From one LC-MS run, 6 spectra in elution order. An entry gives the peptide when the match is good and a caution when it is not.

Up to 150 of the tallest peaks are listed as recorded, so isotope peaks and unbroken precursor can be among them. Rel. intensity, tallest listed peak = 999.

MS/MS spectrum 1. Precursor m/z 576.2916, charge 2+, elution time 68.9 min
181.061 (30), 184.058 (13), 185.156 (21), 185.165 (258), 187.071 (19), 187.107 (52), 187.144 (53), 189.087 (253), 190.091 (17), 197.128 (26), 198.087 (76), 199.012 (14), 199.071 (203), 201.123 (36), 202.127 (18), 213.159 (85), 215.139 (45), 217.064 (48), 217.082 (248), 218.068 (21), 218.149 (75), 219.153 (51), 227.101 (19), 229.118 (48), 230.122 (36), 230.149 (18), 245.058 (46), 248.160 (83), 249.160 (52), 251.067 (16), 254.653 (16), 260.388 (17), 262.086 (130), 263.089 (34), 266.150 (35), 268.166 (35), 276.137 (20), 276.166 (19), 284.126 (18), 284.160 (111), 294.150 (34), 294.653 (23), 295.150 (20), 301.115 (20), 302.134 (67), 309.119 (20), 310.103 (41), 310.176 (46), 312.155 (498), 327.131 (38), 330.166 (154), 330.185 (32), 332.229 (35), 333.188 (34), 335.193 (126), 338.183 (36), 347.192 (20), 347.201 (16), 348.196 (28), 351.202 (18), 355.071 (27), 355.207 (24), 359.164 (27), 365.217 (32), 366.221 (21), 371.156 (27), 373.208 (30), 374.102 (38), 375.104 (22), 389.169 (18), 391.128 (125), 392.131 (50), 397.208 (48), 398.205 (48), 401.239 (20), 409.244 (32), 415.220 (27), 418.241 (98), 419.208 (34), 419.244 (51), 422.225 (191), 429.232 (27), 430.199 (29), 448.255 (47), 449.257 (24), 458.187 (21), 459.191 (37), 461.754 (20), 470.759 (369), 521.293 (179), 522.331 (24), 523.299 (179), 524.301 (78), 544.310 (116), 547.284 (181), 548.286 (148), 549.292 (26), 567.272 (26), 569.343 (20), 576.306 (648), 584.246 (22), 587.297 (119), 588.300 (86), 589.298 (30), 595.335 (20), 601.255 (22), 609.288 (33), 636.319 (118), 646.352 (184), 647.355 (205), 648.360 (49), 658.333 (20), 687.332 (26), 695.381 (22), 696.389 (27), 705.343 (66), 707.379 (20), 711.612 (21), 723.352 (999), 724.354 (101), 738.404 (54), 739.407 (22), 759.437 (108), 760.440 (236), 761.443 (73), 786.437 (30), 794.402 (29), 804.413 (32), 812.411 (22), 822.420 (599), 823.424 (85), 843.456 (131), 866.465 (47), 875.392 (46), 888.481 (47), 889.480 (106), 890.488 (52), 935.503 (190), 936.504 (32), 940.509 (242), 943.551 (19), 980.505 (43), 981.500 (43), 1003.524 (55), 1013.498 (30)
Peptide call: DTLVSDVSSTK - very high
Intensity explained: 43%; Bond coverage: 8 of 10; Organism: Chlorobaculum tepidum
Peak labels:
248.160 y2
335.193 y3
422.225 y4
521.293 y5
636.319 y6
723.352 y7
822.420 y8
935.503 y9
217.082 b2
330.166 b3
429.232 b4
230.149 y2-H2O
705.343 y7-H2O
804.413 y8-H2O
199.071 b2-H2O
312.155 b3-H2O
189.087 a2
401.239 a4
185.165 int(LV-CO)
187.107 int(VS)
187.144 int(TL-CO)
197.128 int(TL-H2O)
213.159 int(LV)
215.139 int(TL)
284.126 int(VSD-H2O)
302.134 int(VSD)
389.169 int(SDVS)
415.220 int(LVSD)
190.091 a2 iso1
724.354 y7 iso1
823.424 y8 iso1
936.504 y9 iso1
Probable co-eluting peptide: M[Oxidation]NELVEAATR, charge 2, m/z 575.28; its peaks: b2 262.086, y2 276.166, y3 347.201, b3 391.128, y4 418.241, y5 547.284, y6 646.352, y7 759.437, y8 888.481

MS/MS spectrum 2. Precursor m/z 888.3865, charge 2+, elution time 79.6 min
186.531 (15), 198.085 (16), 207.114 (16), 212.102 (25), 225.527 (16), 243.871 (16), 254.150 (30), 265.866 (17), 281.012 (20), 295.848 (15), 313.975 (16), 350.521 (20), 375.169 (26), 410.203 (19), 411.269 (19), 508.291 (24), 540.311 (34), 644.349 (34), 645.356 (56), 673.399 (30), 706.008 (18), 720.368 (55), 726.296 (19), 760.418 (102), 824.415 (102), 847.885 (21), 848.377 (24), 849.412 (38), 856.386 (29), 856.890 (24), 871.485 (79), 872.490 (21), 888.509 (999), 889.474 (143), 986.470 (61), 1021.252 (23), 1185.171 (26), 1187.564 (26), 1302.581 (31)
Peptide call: [Gln->pyro-Glu]-QGLQDNSHEM[Oxidation]ESFVR - low
Peak labels:
508.291 y4
410.203 b4
726.296 b7
720.368 y6-CH4SO
849.412 y7-CH4SO
986.470 y8-CH4SO
254.150 a3
856.386 p-CH4SO++
856.890 p-CH4SO++ iso1

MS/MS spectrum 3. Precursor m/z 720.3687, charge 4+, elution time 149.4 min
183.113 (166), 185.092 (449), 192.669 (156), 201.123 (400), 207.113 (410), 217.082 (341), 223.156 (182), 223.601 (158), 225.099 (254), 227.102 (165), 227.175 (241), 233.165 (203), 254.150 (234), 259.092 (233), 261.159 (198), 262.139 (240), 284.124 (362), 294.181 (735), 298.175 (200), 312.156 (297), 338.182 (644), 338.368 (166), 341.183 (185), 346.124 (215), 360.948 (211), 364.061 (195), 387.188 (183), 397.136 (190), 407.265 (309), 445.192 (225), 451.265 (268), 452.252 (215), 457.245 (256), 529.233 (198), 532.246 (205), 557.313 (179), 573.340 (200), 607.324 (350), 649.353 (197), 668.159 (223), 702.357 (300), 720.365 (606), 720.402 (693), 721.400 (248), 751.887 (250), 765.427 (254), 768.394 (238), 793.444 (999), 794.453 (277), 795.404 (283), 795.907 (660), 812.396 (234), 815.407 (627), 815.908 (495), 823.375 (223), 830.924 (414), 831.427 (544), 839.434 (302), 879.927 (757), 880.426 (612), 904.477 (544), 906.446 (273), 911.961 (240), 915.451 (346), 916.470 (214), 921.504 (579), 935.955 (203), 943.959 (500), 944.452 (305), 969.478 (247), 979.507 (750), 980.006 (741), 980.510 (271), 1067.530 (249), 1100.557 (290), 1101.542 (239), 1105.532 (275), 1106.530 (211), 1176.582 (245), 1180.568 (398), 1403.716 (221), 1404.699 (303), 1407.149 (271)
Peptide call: LSEEVYSLPSIASVGVAAHEAGHALQDK - high
Intensity explained: 25%; Bond coverage: 11 of 27; Organism: Chlorobaculum tepidum
Peak labels:
262.139 y2
768.394 y7
839.434 y8
1176.582 y11
1403.716 y14
702.357 y14++
751.887 y15++
795.404 y16++
830.924 y17++
979.507 y20++
201.123 b2
1105.532 b10
183.113 b2-H2O
312.156 b3-H2O
720.365 p++++
831.427 y17++ iso1
980.006 y20++ iso1
980.510 y20++ iso2
1106.530 b10 iso1

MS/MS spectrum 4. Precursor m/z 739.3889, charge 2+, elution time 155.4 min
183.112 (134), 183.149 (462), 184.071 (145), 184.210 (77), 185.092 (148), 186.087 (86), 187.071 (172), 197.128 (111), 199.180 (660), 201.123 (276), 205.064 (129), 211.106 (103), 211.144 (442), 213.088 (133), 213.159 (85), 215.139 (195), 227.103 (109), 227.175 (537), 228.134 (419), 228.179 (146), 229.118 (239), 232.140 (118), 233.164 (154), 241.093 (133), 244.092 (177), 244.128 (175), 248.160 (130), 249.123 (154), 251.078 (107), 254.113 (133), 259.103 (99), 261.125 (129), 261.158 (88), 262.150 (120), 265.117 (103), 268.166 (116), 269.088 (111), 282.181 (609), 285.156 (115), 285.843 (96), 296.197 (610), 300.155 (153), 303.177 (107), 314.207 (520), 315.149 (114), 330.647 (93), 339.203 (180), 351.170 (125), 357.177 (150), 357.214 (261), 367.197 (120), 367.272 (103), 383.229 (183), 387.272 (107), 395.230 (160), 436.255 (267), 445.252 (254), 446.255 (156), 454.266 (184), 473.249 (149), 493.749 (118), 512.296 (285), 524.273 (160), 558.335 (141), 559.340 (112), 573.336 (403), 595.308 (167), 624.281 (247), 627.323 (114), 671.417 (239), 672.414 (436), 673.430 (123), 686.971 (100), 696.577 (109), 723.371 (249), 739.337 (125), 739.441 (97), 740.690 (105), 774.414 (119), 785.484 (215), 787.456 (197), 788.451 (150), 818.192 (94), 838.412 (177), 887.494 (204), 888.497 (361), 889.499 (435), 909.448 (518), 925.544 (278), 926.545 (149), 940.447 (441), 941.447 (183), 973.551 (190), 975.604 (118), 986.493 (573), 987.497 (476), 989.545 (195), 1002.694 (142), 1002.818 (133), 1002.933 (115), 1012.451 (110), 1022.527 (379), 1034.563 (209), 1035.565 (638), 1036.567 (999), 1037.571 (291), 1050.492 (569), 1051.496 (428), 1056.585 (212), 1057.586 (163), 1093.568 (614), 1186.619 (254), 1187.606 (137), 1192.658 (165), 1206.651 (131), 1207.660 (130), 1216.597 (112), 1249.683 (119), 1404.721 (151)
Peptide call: SSPLALWQAEFTK - high
Intensity explained: 12%; Bond coverage: 9 of 12; Organism: Chlorobaculum tepidum
Peak labels:
248.160 y2
395.230 y3
524.273 y4
595.308 y5
723.371 y6
909.448 y7
1022.527 y8
1093.568 y9
1206.651 y10
254.113 b3-H2O
367.197 b4-H2O
244.128 a3
1207.660 y10 iso1

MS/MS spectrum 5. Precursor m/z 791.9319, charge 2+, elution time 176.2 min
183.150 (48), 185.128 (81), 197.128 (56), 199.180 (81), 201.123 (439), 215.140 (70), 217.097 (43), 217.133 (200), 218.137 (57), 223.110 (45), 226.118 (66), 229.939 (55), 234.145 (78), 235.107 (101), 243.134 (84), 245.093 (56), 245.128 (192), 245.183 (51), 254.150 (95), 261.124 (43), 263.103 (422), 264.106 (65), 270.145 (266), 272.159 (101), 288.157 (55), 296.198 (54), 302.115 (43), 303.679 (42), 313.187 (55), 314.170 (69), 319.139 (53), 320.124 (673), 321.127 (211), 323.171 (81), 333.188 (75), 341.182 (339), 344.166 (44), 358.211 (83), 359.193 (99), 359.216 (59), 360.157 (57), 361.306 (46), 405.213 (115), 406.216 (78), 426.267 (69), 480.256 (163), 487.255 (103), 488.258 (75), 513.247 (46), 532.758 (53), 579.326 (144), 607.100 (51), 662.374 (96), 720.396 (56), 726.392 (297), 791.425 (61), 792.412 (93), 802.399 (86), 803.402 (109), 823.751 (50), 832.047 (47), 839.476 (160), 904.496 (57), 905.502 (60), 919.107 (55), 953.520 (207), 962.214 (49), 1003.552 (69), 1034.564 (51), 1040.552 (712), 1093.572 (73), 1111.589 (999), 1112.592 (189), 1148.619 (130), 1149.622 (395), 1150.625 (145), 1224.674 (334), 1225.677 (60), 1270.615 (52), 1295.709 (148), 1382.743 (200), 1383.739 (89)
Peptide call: SLSALASNLFVFSAR - very high
Intensity explained: 51%; Bond coverage: 11 of 14; Organism: Chlorobaculum tepidum
Peak labels:
333.188 y3
480.256 y4
579.326 y5
726.392 y6
839.476 y7
953.520 y8
1040.552 y9
1111.589 y10
1224.674 y11
1295.709 y12
1382.743 y13
201.123 b2
288.157 b3
359.193 b4
1093.572 y10-H2O
270.145 b3-H2O
341.182 b4-H2O
185.128 int(AL)
217.097 int(FS-H2O)
235.107 int(FS)
254.150 int(LSA-H2O)
272.159 int(LSA)
405.213 int(VFSA)
1112.592 y10 iso1
1225.677 y11 iso1
1383.739 y13 iso1

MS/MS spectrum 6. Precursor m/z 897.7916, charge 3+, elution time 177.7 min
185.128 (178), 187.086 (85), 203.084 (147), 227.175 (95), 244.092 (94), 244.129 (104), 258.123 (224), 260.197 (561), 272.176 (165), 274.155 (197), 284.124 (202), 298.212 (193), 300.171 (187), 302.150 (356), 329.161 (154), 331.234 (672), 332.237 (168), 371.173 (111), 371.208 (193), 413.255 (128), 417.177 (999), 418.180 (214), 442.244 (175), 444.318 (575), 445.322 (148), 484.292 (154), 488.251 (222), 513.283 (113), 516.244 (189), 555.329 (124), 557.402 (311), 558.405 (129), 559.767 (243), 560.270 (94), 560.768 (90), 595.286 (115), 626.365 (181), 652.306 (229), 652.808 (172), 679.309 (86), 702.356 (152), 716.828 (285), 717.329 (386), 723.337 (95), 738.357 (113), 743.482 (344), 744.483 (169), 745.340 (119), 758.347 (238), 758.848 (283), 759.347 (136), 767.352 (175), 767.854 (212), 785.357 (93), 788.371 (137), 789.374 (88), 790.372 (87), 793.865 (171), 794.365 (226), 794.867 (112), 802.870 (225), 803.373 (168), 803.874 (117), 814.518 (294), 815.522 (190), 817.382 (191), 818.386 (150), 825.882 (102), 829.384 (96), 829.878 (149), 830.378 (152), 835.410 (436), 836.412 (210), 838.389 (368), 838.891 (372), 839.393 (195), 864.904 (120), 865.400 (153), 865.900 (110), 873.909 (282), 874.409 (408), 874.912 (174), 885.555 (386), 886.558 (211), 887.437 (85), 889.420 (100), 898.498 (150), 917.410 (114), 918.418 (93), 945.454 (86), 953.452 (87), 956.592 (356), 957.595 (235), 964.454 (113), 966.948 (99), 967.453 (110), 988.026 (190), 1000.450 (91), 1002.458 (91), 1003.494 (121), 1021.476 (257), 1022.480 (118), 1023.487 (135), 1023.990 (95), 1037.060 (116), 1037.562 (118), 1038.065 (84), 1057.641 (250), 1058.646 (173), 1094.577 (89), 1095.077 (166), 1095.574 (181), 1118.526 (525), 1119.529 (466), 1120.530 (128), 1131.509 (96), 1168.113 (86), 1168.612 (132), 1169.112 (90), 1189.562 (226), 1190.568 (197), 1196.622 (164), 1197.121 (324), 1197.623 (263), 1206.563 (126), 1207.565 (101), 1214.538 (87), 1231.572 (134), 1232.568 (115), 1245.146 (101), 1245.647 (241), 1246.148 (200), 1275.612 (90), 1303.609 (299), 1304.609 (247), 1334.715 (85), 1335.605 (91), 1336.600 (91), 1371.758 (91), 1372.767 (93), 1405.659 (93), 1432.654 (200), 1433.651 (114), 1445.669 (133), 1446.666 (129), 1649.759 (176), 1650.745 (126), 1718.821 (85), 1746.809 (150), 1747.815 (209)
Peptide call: AMPGFDVYRPADANETAAAWLLALK - very high
Intensity explained: 39%; Bond coverage: 15 of 24; Organism: Chlorobaculum tepidum
Peak labels:
260.197 y2
331.234 y3
444.318 y4
557.402 y5
743.482 y6
814.518 y7
885.555 y8
956.592 y9
1057.641 y10
1371.758 y13
1037.060 y19++
1094.577 y20++
1168.113 y21++
1196.622 y22++
1245.146 y23++
203.084 b2
244.129 int(TAA)
284.124 int(PAD)
298.212 int(LLA)
302.150 int(PGF)
329.161 int(AAW)
371.208 int(AWL)
413.255 int(WLL)
417.177 int(PGFD)
442.244 int(AAWL)
484.292 int(AWLL)
516.244 int(PGFDV)
679.309 int(PGFDVY)
332.237 y3 iso1
418.180 int(PGFD) iso1
445.322 y4 iso1
558.405 y5 iso1
744.483 y6 iso1
815.522 y7 iso1
886.558 y8 iso1
957.595 y9 iso1
1037.562 y19++ iso1
1038.065 y19++ iso2
1058.646 y10 iso1
1095.077 y20++ iso1
1095.574 y20++ iso2
1168.612 y21++ iso1
1169.112 y21++ iso2
1197.121 y22++ iso1
1197.623 y22++ iso2
1245.647 y23++ iso1
1246.148 y23++ iso2
1372.767 y13 iso1

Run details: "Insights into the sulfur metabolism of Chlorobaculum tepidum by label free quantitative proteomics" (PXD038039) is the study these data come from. Organism: Chlorobaculum tepidum TLS. Conditions of this sample: material: whole cell lysate; time: 40 hours post incubation. Proteins were proteolysed with trypsin. MS2 fragmentation method: HCD.